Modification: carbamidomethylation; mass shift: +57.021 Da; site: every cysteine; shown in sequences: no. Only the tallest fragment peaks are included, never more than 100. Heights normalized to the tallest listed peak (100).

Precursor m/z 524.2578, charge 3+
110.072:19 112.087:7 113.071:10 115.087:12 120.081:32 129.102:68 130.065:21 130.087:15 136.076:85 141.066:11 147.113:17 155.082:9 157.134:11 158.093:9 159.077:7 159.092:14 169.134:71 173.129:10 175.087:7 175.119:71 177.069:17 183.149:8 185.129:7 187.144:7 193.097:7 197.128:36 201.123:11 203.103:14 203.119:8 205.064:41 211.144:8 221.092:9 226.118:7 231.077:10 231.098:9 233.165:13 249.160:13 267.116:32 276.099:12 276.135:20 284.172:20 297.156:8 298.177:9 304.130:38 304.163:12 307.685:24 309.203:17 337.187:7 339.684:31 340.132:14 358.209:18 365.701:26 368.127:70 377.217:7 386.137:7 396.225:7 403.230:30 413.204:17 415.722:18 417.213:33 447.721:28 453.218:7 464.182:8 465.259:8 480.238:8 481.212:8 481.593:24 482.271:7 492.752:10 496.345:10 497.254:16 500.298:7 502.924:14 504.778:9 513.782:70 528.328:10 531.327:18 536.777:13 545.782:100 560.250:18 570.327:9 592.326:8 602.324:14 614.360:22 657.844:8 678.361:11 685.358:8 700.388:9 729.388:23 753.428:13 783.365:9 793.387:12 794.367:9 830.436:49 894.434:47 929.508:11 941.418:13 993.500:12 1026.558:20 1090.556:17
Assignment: M[Oxidation]GYIPVTDM[Oxidation]KVER
Estimated probability: 0.99
Monoisotopic mass: 1569.7531 Da
Matched intensity: 56%
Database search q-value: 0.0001
Stretches of unproven order: M1-G2
Peaks accounted for: {"112.087": "immonium R-NH3", "136.076": "immonium Y", "141.066": "b2-CH4SO", "158.093": "y1-NH3", "175.119": "y1", "177.069": "a2", "205.064": "b2", "298.177": "PVT internal", "304.130": "b3-CH4SO", "304.163": "y2", "307.685": "y5-CH4SO++", "339.684": "y5++", "340.132": "a3", "368.127": "b3", "403.230": "y3", "413.204": "PVTD internal", "415.722": "y7-CH4SO++", "417.213": "b4-CH4SO", "447.721": "y7++", "453.218": "a4", "465.259": "y8-CH4SO++", "481.212": "b4", "497.254": "y8++", "502.924": "precursor-CH4SO+++", "513.782": "y9-CH4SO++", "531.327": "y4", "536.777": "y9-H2O++", "545.782": "y9++", "560.250": "b5-H2O", "570.327": "y10-CH4SO++", "602.324": "y10++", "614.360": "y5-CH4SO", "678.361": "y5", "729.388": "y6-CH4SO", "793.387": "y6", "830.436": "y7-CH4SO", "894.434": "y7", "929.508": "y8-CH4SO", "993.500": "y8", "1026.558": "y9-CH4SO", "1090.556": "y9"}

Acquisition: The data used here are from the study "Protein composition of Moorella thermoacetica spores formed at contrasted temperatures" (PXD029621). Organism of origin: Moorella thermoacetica ATCC 39073. Sample conditions: strain: ATCC 39073; material: spores; treatment: sporulation at 55 °C; medium: meat liver agar; extract: total spore protein extract. Protease used: trypsin. Setup: Exactive Plus, HCD.